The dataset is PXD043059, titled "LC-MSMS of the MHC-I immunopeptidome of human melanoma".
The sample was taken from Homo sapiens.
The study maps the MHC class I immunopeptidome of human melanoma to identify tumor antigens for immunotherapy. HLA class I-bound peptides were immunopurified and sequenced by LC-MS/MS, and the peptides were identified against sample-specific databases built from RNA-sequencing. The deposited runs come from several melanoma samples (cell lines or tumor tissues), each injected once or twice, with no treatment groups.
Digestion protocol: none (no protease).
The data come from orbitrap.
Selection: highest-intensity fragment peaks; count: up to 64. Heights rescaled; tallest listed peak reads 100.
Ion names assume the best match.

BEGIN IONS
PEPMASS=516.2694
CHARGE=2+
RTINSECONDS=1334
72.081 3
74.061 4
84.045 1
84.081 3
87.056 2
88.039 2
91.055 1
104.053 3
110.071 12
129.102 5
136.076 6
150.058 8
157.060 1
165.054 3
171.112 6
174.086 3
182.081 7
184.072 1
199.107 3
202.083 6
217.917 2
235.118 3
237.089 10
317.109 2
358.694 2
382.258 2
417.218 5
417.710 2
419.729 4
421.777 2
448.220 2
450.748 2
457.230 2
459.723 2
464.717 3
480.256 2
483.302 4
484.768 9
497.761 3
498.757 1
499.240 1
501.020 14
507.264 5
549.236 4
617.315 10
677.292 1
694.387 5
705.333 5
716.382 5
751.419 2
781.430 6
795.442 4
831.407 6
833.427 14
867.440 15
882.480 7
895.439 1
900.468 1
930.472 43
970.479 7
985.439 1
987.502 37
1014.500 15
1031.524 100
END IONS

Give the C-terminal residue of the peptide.
M, methionine.

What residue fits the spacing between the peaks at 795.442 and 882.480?
The observed gap, 87.038, agrees with the residue mass of serine (S), 87.032.

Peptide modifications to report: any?
No, there is none to report.

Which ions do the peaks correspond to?
150.058 -> y1 +M; 237.089 -> y2 +S; 833.427 -> y7; 417.218 -> y7++; 930.472 -> y8 +P; 199.107 -> b2 +TP; 795.442 -> b7; 882.480 -> b8 +S; 457.230 -> y8-NH3++; 74.061 -> a1; 171.112 -> a2; 507.264 -> parent-H2O++; 1031.524 -> parent; 84.045 -> imm. Q-NH3; 84.081 -> imm. K-NH3; 104.053 -> imm. M

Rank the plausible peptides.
{"TPSPRQKSM": 0.90}